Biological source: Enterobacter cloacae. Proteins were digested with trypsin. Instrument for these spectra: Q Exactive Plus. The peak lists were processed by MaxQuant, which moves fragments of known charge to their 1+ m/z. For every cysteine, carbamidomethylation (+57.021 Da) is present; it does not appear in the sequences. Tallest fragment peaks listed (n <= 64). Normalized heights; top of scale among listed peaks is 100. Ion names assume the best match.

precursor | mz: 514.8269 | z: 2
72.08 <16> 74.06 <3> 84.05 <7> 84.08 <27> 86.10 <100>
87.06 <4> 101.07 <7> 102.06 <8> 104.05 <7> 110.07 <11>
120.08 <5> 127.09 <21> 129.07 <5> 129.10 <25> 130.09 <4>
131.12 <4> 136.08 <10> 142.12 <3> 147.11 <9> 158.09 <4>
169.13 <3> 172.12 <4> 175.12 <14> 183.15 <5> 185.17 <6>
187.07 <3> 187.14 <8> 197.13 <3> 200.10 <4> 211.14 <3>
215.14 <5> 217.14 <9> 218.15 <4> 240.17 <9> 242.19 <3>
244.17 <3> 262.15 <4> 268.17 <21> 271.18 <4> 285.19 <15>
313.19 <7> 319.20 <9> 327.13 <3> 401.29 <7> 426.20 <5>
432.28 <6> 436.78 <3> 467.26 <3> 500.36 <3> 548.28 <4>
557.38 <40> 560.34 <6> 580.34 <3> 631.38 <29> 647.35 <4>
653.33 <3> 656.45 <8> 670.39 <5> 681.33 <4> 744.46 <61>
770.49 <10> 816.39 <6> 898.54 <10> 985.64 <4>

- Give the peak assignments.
  imm. T (74.06), imm. Q-NH3 (84.05), imm. K-NH3 (84.08), imm. L/I (86.10), imm. Q (101.07), y1-H2O (129.10), y1-NH3 (130.09), y1 (147.11), int LT-CO (187.14), int LT-H2O (197.13), int AQ (200.10), int LT (215.14), y2 (218.15), b2-NH3 (268.17), b2 (285.19), int LAQ (313.19), y3 (319.20), y4 (432.28), y5 (560.34), y6 (631.38), y7 (744.46), y8-NH3 (898.54)

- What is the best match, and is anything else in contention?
    LK[+43.0058]LAQLTAK | high

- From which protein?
  Arginine--tRNA ligase (argS, A0ABD0BUD5), residues 552 to 560.

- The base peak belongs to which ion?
  What appears at m/z 86.10 is imm. L/I, namely the immonium ion of leucine or isoleucine.